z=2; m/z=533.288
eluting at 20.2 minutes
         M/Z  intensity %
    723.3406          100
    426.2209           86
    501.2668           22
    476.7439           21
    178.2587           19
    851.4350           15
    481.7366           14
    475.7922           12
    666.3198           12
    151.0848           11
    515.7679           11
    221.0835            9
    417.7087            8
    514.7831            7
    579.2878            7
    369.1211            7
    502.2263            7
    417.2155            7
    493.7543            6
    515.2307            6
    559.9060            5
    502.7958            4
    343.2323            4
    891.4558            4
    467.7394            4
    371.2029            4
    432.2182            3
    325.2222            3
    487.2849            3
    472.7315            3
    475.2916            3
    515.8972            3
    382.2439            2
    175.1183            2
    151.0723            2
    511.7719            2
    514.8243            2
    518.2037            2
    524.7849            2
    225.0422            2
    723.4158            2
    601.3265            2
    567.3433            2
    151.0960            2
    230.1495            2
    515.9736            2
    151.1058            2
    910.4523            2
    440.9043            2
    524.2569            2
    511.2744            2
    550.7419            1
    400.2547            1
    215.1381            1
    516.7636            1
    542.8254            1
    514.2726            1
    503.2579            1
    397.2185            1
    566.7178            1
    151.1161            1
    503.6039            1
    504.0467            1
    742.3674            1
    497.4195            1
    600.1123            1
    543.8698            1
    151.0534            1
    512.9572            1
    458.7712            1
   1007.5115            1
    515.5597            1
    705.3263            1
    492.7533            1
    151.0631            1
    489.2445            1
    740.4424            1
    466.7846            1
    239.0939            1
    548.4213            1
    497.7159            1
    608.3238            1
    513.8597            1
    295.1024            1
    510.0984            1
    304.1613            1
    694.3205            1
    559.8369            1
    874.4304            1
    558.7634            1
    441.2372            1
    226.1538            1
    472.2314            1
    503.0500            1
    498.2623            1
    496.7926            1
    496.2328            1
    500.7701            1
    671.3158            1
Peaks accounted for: 175.12 is y1, 215.14 is b2, 230.15 is int. TK, 304.16 is y2, 325.22 is b3-H2O, 343.23 is b3, 382.24 is b4-H2O, 400.25 is b4, 417.22 is y7-H2O^2, 417.71 is y7-NH3^2, 426.22 is y7^2, 432.22 is y3, 467.74 is y8-H2O^2, 476.74 is y8^2, 487.28 is b5, 579.29 is y4, 666.32 is y5, 705.33 is y6-H2O, 723.34 is y6, 851.44 is y7, 874.43 is b8-NH3, 891.46 is b8
Top candidate: LTKGSFQER
Reliability: 99%
Other contenders: none close
PTMs: none
Calculated monoisotopic mass: 1064.5615 Da
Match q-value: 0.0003
Protein match: Transforming growth factor beta-1-induced transcript 1 protein (TGFB1I1, O43294)
Protein positions: 438-446
Observed mass: 1064.561 Da
Residues the ladder does not order: none

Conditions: Organism of origin: Homo sapiens. Recorded for this sample: material: brain tumor tissue; clinical group: medulloblastoma; extract: HLA class I immunoprecipitation (W6/32). Was there a digestion step? No, the peptides were measured without protease treatment. MS2 spectra: CID, acquired on Orbitrap Fusion Lumos.